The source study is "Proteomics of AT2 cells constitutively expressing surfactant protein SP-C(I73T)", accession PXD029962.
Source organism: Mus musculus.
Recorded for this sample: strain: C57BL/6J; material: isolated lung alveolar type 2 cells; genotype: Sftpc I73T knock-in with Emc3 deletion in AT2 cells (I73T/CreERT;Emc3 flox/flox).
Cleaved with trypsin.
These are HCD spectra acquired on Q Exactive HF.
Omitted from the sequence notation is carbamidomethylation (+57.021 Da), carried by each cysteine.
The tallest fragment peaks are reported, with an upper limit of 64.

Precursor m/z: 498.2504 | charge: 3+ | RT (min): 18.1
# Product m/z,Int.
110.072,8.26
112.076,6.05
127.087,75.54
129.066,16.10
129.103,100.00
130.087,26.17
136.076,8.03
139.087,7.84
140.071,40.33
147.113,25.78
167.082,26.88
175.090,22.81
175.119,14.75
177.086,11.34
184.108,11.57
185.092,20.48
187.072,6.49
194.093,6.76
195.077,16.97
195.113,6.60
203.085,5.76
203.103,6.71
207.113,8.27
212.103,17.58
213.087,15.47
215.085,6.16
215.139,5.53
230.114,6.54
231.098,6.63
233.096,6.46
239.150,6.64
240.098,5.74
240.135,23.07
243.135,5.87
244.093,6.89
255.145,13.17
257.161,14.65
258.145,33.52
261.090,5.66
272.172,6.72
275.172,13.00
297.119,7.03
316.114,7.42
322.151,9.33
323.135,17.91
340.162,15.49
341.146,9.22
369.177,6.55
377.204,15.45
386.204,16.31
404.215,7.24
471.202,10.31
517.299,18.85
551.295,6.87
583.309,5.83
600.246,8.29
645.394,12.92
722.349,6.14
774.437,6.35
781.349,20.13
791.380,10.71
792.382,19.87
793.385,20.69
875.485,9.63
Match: QTQMETEKLEQK
Certainty: 99%
Molecular formula: C61H105N17O24S
Explained intensity: 39%
Bonds covered: 8 of 11
Source protein: Presequence protease, mitochondrial (Pitrm1, Q8K411)
Position in protein: 514-525
Species: Mus musculus
Observed mass: 1491.729 Da
Order not shown by the fragments: Q1-T2, Q3-E5
Peak labels: y1-H2O+ at 129.103, y1-NH3+ at 130.087, y1+ at 147.113, b2-H2O+ at 212.103, b2-NH3+ at 213.087, b2+ at 230.114, y2-H2O+ at 257.161, y2-NH3+ at 258.145, y2+ at 275.172, b3-H2O+ at 340.162, b3-NH3+ at 341.146, y3-H2O+ at 386.204, y3+ at 404.215, b4-H2O+ at 471.202, y4+ at 517.299, b5-H2O+ at 600.246, y5+ at 645.394, y6+ at 774.437, y7+ at 875.485